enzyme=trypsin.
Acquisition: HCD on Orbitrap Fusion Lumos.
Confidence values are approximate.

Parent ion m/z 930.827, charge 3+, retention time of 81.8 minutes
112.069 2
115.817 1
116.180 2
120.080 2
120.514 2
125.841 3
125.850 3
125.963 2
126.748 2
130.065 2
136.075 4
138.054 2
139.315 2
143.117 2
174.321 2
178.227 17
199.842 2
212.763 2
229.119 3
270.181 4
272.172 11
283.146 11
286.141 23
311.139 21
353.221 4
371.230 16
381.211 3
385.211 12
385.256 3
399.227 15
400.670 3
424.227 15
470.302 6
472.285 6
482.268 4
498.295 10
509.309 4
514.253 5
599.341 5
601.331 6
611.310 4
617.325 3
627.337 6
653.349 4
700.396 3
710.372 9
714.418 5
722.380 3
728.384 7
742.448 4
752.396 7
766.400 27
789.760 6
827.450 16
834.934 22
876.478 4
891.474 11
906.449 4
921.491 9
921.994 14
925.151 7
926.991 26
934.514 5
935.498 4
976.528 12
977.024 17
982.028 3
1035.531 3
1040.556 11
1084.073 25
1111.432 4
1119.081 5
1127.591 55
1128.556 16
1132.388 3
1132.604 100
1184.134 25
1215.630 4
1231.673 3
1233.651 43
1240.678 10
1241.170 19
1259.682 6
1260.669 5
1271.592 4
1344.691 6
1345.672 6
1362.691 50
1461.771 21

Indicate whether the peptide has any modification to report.
No.

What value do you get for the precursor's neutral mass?
2789.459 Da, the result of (m/z minus 1.00728) times 3.

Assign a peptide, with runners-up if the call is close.
* YFLLSSQVALHPEYREDLAALQAR | 99%

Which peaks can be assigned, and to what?
y11++	653.349
y13++	766.400
y14++	834.934
y15++	891.474
y16++	926.991
y17++	976.528
y18++	1040.556
y19++	1084.073
y20++	1127.591
y21++	1184.134
y21+++	789.760
y22++	1240.678
y22+++	827.450
y23+++	876.478
b2	311.139
b3	424.227
b11	1259.682
y20-NH3++	1119.081
y22-H2O++	1231.673
a2	283.146
parent-NH3+++	925.151
F immonium	120.080
Y immonium	136.075
y17++ 13C	977.024
y22++ 13C	1241.170
Probable second peptide in the scan: LDGLVETPTGYIESLPR (2+), giving b2 229.119, y2 272.172, b3 286.141, y3 385.256, b4 399.227, b5 498.295, y5 601.331, b6 627.337, y6 714.418, b7 728.384, y10 1132.604, y11 1233.651, y12 1362.691, y13 1461.771